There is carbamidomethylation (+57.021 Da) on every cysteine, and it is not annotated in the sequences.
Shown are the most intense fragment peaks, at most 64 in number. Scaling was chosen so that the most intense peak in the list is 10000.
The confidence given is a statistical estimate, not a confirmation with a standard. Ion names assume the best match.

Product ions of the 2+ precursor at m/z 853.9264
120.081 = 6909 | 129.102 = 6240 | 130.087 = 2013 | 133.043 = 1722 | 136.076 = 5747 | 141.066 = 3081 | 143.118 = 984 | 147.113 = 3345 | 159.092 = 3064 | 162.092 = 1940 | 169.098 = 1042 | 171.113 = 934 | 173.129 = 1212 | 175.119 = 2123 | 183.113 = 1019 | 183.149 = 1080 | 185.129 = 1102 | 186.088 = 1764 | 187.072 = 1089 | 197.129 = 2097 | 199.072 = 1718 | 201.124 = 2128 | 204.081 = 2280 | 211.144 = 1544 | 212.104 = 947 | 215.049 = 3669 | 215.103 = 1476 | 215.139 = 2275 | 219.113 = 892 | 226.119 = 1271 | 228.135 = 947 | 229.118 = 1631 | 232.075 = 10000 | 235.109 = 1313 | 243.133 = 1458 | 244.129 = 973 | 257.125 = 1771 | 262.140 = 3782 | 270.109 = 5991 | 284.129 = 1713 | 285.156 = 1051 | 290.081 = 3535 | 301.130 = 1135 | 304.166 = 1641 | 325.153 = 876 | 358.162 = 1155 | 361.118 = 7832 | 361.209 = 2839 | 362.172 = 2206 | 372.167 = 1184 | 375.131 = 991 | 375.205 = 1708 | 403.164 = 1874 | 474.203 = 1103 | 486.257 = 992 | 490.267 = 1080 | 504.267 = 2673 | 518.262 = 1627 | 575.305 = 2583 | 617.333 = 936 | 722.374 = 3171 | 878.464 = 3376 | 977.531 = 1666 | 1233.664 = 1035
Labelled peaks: 147.113 [y1 +K], 262.140 [y2 +D], 361.209 [y3 +V], 504.267 [y4 +E(me)], 575.305 [y5 +A], 722.374 [y6 +F], 878.464 [y8 +GV], 977.531 [y9 +V], 617.333 [y12++ +ANA], 232.075 [b2 +AC], 361.118 [b3 +E], 474.203 [b4 +I], 129.102 [y1-H2O], 130.087 [y1-NH3], 244.129 [y2-H2O], 486.257 [y4-H2O], 204.081 [a2], 228.135 [internal-AVG], 257.125 [internal-ANA], 285.156 [internal-NAV], 304.166 [internal-GVF], 358.162 [internal-E(me)VD], 362.172 [internal-FAE(me)], 375.205 [internal-GVFA], 403.164 [internal-CEI], 120.081 [immonium F], 133.043 [immonium C(cam)]
Peptide call: ACEIANAVGVFAE(me)VDK (0.90)
Modified residues: methylation on E13
Calculated monoisotopic mass: 1705.8345 Da
Precursor mass error: +2.2 ppm
Matched intensity: 53%
Backbone bonds with an ion: 11 of 15
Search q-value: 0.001
Protein: Urocanate hydratase (hutU, Q73JG9)
Taxon: Treponema denticola

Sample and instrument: The sample originates from Treponema denticola ATCC 35405. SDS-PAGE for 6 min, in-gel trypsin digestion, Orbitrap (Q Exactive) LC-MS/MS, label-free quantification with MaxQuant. Conditions of this sample: strain: ATCC 35405. The protein sample was treated with trypsin for digestion. Tandem mass spectra were obtained on Q Exactive by means of HCD fragmentation.